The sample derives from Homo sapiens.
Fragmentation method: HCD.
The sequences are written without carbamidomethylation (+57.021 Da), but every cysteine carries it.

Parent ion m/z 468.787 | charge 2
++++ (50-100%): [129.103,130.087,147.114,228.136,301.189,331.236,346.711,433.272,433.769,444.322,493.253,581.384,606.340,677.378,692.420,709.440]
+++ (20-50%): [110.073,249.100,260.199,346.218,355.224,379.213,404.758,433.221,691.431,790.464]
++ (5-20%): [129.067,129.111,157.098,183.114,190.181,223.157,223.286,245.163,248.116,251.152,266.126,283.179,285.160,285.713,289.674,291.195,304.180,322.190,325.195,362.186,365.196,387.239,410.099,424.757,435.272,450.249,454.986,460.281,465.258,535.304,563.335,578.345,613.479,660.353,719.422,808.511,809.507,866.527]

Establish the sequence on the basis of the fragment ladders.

In neutral form, the 2+ precursor at m/z 468.787 has a mass of 935.559 Da.

Stepping through the y ions from the C-terminus, beginning from water plus a proton (19.018):
y1 147.114: +128.096 = K
y2 260.199: +113.085 = L/I
y3 331.236: +71.037 = A
y4 444.322: +113.086 = L/I
y5 581.384: +137.062 = H
y6 709.440: +128.056 = Q
y7 808.511: +99.071 = V
Gap from the last y ion to MH+: 128.06 = a gap (could be Q, or A + G, in either order)

From a start of one proton (1.007), the b ions read from the N-terminal end:
b? 129.067: +128.060 = a gap (could be Q, or A + G, in either order)
b? 228.136: +99.069 = V
b? 493.253: +265.117 = a gap (could be H + Q, in either order)
b? 606.340: +113.087 = L/I
b? 677.378: +71.038 = A
b? 790.464: +113.086 = L/I
Subtracting water and the last b ion from MH+: 128.09 = K

So far the sequence reads [128.060]VQHLALK, with masses in place of the unread parts. Each L may be isoleucine.

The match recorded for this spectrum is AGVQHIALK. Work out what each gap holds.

AG weighs 128.059, for the gap of 128.060.
Its calculated mass is 935.555 Da, and the precursor gives 935.559.

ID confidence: very strong, 99%
Fragment ions:
- y1+, 147.114
- y2+, 260.199
- y3+, 331.236
- y4+, 444.322
- y5+, 581.384
- y5++, 291.195
- y6+, 709.440
- y6++, 355.224
- y7+, 808.511
- y7++, 404.758
- y8++, 433.272
- b2+, 129.067
- b3+, 228.136
- b5+, 493.253
- b6+, 606.340
- b7+, 677.378
- b8+, 790.464
- y1-H2O+, 129.103
- y1-NH3+, 130.087
- y6-NH3+, 692.420
- y6-NH3++, 346.711
- y8-NH3++, 424.757
- b7-NH3+, 660.353
- a5+, 465.258
- a6+, 578.345
- int GV, 157.098
- int HI-CO, 223.157
- int HI, 251.152
- int QH, 266.126
- int GVQ, 285.160
- int HIA, 322.190
- int VQH, 365.196
- int QHI, 379.213
- int HIAL, 435.272
- int QHIA, 450.249
- immonium H, 110.073